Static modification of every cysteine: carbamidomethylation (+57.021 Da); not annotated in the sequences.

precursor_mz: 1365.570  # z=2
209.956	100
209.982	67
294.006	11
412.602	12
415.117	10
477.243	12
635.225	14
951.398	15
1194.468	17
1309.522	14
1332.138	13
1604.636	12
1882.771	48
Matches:
  GITDETCAPYEAIDNECNAEGICK (prob. 0.60)
Observed mass: 2729.125 Da
Peak annotations: 1882.771 [y(16)] | 1194.468 [y(10)] | 951.398 [y(8)] | 1309.522 [y(11)] | 477.243 [y(4)] | 1604.636 [y(14)-H2O]

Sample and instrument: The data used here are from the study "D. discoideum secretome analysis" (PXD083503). In terms of species, the sample is from Dictyostelium discoideum. Conditions of this sample: material: culture supernatant (secretome); treatment: starvation; time: 6 h; medium: phosphate buffer-sorbitol with 100 µM CaCl2. Digest: trypsin. The spectra were recorded on Q Exactive.